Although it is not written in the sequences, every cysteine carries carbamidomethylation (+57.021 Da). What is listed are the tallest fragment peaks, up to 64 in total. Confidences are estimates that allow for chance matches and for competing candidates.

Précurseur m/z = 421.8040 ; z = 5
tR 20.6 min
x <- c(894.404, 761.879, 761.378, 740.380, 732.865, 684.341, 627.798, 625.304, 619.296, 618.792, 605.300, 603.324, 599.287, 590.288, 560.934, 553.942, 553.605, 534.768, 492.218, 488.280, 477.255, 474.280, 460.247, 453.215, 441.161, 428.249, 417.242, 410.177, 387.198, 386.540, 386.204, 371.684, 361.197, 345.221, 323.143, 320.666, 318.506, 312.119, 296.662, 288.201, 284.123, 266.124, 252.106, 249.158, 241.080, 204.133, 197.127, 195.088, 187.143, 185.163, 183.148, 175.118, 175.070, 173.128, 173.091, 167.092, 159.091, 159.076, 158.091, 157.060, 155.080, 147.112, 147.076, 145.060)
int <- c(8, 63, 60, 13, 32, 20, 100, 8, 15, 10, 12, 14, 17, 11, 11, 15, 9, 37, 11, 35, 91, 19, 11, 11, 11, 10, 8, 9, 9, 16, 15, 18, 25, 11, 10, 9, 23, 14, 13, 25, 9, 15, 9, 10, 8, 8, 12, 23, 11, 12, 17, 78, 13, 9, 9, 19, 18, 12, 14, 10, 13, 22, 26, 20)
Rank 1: GSSSAGHGPIGEDGRHEIWR - almost certain, 99%
Theoretical neutral mass: 2103.9835 Da
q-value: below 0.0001
From protein: Uncharacterized protein (PTTT1_LOCUS10686, A0A8J9SYD6)
Residues: 25-44
Protein's organism: Phaeodactylum tricornutum
Neutral mass: 2103.984 Da
Residues the ladder does not order: G1-S2, S4-G6, G14-R15
Assigned peaks: b2 at 145.06, int SS-CO at 147.08, int GP at 155.08, int SS-H2O at 157.06, y1-NH3 at 158.09, int SA at 159.08, imm(W) at 159.09, int GH-CO at 167.09, int SS at 175.07, y1 at 175.12, int GH at 195.09, int GHG at 252.11, int AGH at 266.12, y7^3 at 318.51, int AGHG at 323.14, y2 at 361.20, y3 at 474.28, y7^2 at 477.26, y8^2 at 534.77, y14^3 at 553.61, y14^3 iso1 at 553.94, y9-H2O^2 at 590.29, y9^2 at 599.29, y4 at 603.32, y10-H2O^2 at 618.79, y10-H2O^2 iso1 at 619.30, y17^3 at 625.30, y10^2 at 627.80, y11^2 at 684.34, y12^2 at 732.87, y5 at 740.38, y13^2 at 761.38, y13^2 iso1 at 761.88

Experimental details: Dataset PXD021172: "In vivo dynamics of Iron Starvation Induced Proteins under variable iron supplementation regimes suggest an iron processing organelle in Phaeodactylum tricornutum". Taxonomy: Phaeodactylum tricornutum. The protein sample was treated with trypsin for digestion. Measured on Q Exactive Plus.